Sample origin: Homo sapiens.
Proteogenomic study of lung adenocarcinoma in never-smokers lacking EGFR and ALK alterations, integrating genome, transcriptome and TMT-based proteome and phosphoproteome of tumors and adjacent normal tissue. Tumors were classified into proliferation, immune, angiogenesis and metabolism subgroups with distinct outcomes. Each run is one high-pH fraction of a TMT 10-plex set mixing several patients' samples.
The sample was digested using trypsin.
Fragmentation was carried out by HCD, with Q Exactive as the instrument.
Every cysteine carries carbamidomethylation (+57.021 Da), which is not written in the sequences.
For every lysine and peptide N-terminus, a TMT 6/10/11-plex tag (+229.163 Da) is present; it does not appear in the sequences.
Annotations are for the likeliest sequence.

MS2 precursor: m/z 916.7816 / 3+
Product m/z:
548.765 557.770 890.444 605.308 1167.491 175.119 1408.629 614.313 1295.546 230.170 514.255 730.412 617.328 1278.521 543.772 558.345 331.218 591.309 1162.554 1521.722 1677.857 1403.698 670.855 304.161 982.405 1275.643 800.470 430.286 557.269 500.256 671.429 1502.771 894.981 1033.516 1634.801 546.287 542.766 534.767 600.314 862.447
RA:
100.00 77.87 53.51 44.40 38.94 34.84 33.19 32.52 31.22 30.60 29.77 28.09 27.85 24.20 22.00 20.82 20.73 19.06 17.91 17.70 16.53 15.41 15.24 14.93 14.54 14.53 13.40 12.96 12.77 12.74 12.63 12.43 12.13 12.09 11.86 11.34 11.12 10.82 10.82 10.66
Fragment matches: 548.765 = b7-H2O++, 557.770 = b7++, 890.444 = b5, 605.308 = b8-H2O++, 1167.491 = y10, 175.119 = y1, 1408.629 = y12, 614.313 = b8++, 1295.546 = y11, 230.170 = intact tag, 514.255 = b6++, 730.412 = b4, 617.328 = b3, 1278.521 = y11-NH3, 1521.722 = y13, 670.855 = b9++, 982.405 = y8, 1634.801 = y14, 862.447 = a5
Best hit: ICNICHSLLIQGQSCETCGIR
Estimated confidence: 99%
Lower-ranked matches: n/a
Chemical formula: C109[13C]4H191N34[15N]O36S4 | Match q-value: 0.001 | Species: Homo sapiens | Measured neutral mass: 2747.323 Da | Order not shown by the fragments: I1-N3, G12-Q13, S14-I20